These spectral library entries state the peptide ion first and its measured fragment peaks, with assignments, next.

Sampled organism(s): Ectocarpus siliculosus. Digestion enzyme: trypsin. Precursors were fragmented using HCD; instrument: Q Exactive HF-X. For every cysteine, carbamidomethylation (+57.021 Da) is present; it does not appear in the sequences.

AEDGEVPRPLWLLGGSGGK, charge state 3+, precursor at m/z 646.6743
136.0756: 96
147.1126: 51 = y1
155.0813: 100
159.0916: 35 = imm W
173.0921: 265 = a2
173.1278: 53
175.1192: 89
187.1076: 340 = y2-NH3
199.1802: 34
201.0871: 153 = b2
201.1226: 73
202.1073: 52
204.1341: 34 = y2
215.1026: 389
223.1079: 49 = y6-NH3++
233.1651: 38
235.1082: 34
251.1025: 58
261.1560: 64 = y3
267.1491: 358
282.1806: 56
289.1618: 214
295.1435: 193
302.0977: 41 = EDG internal
316.1156: 34 = b3
317.6521: 43
328.1861: 122
341.2187: 97 = LLGG internal
364.1625: 145
380.1599: 44
382.1753: 96
383.1866: 54
397.2080: 242
405.2079: 46 = y5
415.2162: 83
460.7239: 47
462.2294: 123 = y6
475.2237: 57
496.2785: 80
499.2309: 63
517.2465: 42
527.2249: 80
562.2582: 178
575.3168: 67 = y7
589.2820: 54
609.7890: 40
610.2985: 42
617.2731: 44
634.2969: 1000
669.3876: 196 = y13++
686.3956: 37
688.4073: 43
709.3256: 360
710.3044: 69
718.9211: 112 = y14++
747.3812: 131
780.3624: 676
811.9536: 177 = y16++
869.4667: 335 = y17++
879.4307: 255
910.4436: 107
966.4619: 411
997.4760: 404
1079.5441: 118
Match probability: 0.99

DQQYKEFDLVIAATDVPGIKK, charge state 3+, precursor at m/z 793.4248
169.1337: 145 = VP-CO internal
173.0922: 159 = AT internal
173.1288: 274
175.1196: 399
183.1496: 146
185.1284: 250 = IA internal
185.1649: 216 = LV-CO internal
197.1284: 189 = VP internal
199.1806: 149
201.1235: 286
213.1600: 189 = LV internal
215.1392: 299
217.0814: 178 = TD internal
233.1302: 263
243.1340: 286
244.0921: 244 = b2
261.1249: 178
268.1656: 214 = PGI internal
396.2624: 174 = PGIK internal
434.1687: 181
516.2543: 167
527.7271: 242 = b8++
542.3661: 1000 = y5
584.2679: 407 = b9++
626.2687: 168
633.3260: 166
633.8055: 282 = b10++
641.4341: 314 = y6
690.3259: 146
725.3435: 160
732.3978: 248
735.9431: 154
756.4683: 276 = y7
773.4576: 323
776.4065: 174
796.3820: 187
803.3292: 220
830.4036: 159
857.5151: 544 = y8
858.5008: 203
867.3143: 298
872.4067: 166
895.4384: 148
918.4190: 233
926.4438: 153
928.5490: 803 = y9
932.4360: 163
933.4609: 159
952.8555: 153
953.4898: 154
963.4787: 187
964.5054: 268
976.5392: 224
989.9634: 175
999.5831: 974 = y10
1039.5078: 206
1054.4421: 607 = b8
1059.5165: 207
1065.5397: 219
1112.6782: 464 = y11
1167.5320: 632 = b9
1212.6051: 175
1248.5688: 152 = b10-H2O
1266.6003: 585 = b10
Match probability: 0.99

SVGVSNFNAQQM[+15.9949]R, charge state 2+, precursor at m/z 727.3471
101.0715: 55 = imm Q
110.0717: 153
120.0814: 99 = imm F
129.1027: 559 = VG-CO internal
130.0867: 69
136.0759: 91
143.1184: 44
147.1133: 145
157.0974: 126 = VG internal
159.1133: 634 = a2
166.0861: 108
173.1284: 45
175.1195: 209 = y1
187.1082: 530 = b2
199.1087: 43
202.0824: 90 = SN internal
203.1197: 44
213.1601: 105
215.3121: 47
215.3376: 78
226.1196: 70 = b3-H2O
244.1298: 1000 = b3
258.1471: 46
260.1981: 51
313.1521: 50
315.2036: 368 = a4
322.1533: 106 = y2
325.1875: 40 = b4-H2O
343.1999: 137 = b4
386.2112: 85
410.1688: 61
450.2149: 177 = y3
505.2415: 52
509.2387: 50
514.2764: 82 = y4-CH4SO
536.7368: 83
578.2730: 234 = y4
585.3118: 102 = y5-CH4SO
617.2856: 61
625.7853: 50 = y11-NH3++
649.3102: 244 = y5
691.3399: 44 = b7
699.3542: 233 = y6-CH4SO
706.3536: 44
708.9033: 45
709.3330: 68
717.8423: 63
718.3481: 91 = p-H2O++
746.3247: 67 = y6-NH3
763.3521: 399 = y6
785.4113: 61
846.4225: 136 = y7-CH4SO
847.4138: 50
910.4200: 227 = y7
919.4752: 45
960.4663: 139 = y8-CH4SO
1024.4622: 179 = y8
1030.4614: 56
1047.4976: 498 = y9-CH4SO
1072.4701: 103
1094.4835: 74 = y9-NH3
1111.4966: 566 = y9
1203.5847: 159 = y11-CH4SO
1267.5986: 129 = y11
Match probability: 0.99

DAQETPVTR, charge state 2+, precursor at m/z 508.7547
72.0816: 202 = imm V
74.0609: 111 = imm T
84.0451: 174 = imm E-H2O
84.0815: 408
86.0971: 472
88.0398: 102 = a1
101.0715: 545 = imm Q
102.0555: 119 = imm E
110.0719: 271
115.0872: 69
120.0813: 174
129.0667: 117
129.1026: 1000
130.0866: 233
131.0817: 73
136.0759: 163
141.0663: 80
141.1026: 99
145.0976: 104
147.1130: 511
157.1337: 214
158.0932: 72 = y1-NH3
159.0767: 782 = a2
159.1122: 101
169.0977: 89
173.0930: 92
175.1193: 423 = y1
185.1292: 117
187.0716: 425 = b2
187.1081: 178
200.1030: 170
204.0987: 166
212.1042: 66
215.1398: 74
216.1913: 92
218.1509: 116
226.1193: 114
226.1558: 81
232.1399: 67
236.6475: 176 = y4++
241.0820: 85
244.1299: 100
244.1661: 78
246.1816: 73
248.1603: 234
258.1096: 99
276.1674: 84 = y2
287.1726: 73 = y5++
315.1295: 163 = b3
397.7110: 76
398.2053: 130
406.7176: 401 = y7-H2O++
472.2885: 715 = y4
491.2538: 72
492.2457: 66
500.2579: 76
559.3199: 223
573.3364: 491 = y5
584.3025: 111
684.3683: 126 = y6-H2O
686.2549: 100
702.3786: 573 = y6
813.4089: 74 = y7-NH3
830.4379: 128 = y7
Match probability: 0.99